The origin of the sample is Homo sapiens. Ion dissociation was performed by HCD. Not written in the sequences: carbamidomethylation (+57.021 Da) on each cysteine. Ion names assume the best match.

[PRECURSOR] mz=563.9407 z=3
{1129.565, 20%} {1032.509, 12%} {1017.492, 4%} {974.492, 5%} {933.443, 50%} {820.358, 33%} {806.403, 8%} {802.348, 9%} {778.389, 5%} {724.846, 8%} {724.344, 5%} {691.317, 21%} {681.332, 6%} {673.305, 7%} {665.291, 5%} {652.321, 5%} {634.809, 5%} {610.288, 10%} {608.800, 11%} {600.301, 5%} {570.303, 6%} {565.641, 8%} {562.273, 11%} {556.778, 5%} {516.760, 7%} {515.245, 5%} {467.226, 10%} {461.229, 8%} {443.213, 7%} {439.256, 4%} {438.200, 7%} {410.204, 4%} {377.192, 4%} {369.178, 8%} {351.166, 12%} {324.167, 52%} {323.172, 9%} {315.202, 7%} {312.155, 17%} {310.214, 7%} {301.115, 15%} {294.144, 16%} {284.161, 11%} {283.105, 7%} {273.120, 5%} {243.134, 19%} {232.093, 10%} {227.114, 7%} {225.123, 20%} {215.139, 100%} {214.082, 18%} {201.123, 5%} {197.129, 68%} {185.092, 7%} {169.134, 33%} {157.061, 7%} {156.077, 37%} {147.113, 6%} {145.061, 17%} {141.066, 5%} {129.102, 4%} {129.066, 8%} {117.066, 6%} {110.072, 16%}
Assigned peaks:
y_1 +H 156.077
y_2 +A 227.114
y_3 +P 324.167
y_4 +H 461.229
y_5 +T 562.273
y_6 +E 691.317
y_7 +E 820.358
y_8 +L 933.443
y_8^2 467.226
y_9 +V 1032.509
y_9^2 516.760
y_10 +P 1129.565
y_11^2 +S 608.800
y_12^2 +S 652.321
y_14^2 +SG 724.344
b_2 +EL 243.134
y_4-H2O 443.213
y_6-H2O 673.305
y_7-H2O 802.348
b_2-H2O 225.123
b_3-H2O 312.155
b_4-H2O 369.178
a_2 215.139
int SG-CO 117.066
int SG 145.061
int PV-CO 169.134
int SP 185.092
int PV 197.129
int LS 201.123
int SGS-H2O 214.082
int SGS 232.093
int SPV 284.161
int PVL 310.214
int PVLE 439.256
immonium H 110.072
y_14^2 M+1 724.846
Best hit: ELSGSSPVLEETHPAH
ID confidence: 99%
Other candidates: none
PTMs: none
Molecular formula: C72H112N20O27
Theoretical neutral mass: 1688.8006 Da
Matched intensity: 78%
Bonds covered: 13 of 15
Protein: Lysosomal alpha-glucosidase (GAA, P10253)
Position in protein: 41-56
Protein's organism: Homo sapiens
Measured neutral mass: 1688.800 Da